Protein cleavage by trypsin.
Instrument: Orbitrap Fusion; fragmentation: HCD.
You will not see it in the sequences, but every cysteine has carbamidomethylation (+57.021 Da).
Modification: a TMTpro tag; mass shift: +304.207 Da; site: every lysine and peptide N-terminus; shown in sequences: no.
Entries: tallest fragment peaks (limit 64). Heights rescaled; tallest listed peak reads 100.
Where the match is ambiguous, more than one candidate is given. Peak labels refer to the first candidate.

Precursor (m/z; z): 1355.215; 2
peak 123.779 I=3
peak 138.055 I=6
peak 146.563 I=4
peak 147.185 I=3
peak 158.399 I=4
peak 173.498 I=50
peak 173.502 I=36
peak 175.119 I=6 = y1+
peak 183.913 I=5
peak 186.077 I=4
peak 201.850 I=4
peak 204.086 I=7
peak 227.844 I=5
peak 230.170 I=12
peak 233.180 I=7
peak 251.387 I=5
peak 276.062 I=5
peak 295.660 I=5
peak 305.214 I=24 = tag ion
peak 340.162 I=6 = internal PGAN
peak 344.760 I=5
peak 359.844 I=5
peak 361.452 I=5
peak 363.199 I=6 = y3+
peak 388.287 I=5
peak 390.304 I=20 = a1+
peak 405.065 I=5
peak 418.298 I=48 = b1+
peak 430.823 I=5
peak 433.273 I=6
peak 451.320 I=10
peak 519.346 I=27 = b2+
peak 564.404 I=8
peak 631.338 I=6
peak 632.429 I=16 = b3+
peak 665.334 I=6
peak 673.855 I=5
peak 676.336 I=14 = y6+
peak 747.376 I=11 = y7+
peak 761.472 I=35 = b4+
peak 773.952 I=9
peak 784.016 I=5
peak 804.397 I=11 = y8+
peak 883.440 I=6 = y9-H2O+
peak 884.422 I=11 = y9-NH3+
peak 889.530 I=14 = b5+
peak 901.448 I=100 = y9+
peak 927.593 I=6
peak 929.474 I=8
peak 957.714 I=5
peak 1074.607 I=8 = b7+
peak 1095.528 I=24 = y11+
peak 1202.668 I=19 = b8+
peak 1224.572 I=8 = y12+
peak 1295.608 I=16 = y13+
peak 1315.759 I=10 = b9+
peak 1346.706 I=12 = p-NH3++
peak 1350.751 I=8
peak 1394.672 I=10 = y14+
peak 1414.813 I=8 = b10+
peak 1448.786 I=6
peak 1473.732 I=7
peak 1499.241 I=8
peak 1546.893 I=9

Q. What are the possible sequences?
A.
#1 LTLEQGQQLVAEGHPGANQASTR: confident, 99%

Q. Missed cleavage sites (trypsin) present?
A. No.